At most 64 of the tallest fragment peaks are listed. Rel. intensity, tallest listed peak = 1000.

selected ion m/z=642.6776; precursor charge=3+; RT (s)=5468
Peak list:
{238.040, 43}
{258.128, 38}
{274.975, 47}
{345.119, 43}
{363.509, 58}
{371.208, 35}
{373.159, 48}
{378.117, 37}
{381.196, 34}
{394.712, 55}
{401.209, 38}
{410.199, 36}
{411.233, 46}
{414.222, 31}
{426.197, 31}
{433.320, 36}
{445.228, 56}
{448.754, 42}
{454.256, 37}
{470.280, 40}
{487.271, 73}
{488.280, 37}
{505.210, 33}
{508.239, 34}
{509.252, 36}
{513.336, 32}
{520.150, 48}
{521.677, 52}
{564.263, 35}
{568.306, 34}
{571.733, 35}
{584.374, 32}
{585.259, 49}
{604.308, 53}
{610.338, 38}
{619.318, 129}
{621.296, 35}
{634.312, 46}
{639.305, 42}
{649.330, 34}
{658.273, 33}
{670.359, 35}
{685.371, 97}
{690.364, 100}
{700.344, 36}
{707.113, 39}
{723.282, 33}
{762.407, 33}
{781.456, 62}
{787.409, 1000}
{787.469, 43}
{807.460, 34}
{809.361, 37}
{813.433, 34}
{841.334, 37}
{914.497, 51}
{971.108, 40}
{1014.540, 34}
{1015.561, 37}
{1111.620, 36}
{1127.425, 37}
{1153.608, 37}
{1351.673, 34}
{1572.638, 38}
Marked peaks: [(488.280, "y4"), (619.318, "y5 +M"), (690.364, "y6 +A"), (787.409, "y7 +P"), (1014.540, "y9 +NL"), (258.128, "b2 +WA"), (371.208, "b3 +L"), (470.280, "b4 +V"), (685.371, "b7 +AGS")]
Peptide: WALVAGSLNNLPAMEALR, probability 99%
Modifications: none
Bond coverage: 9 of 17
Order taken from the database: W1-A2, A5-S7, L8-N9, N10-L11, E15-R18

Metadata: The protease here was trypsin. Instrument | timsTOF Pro.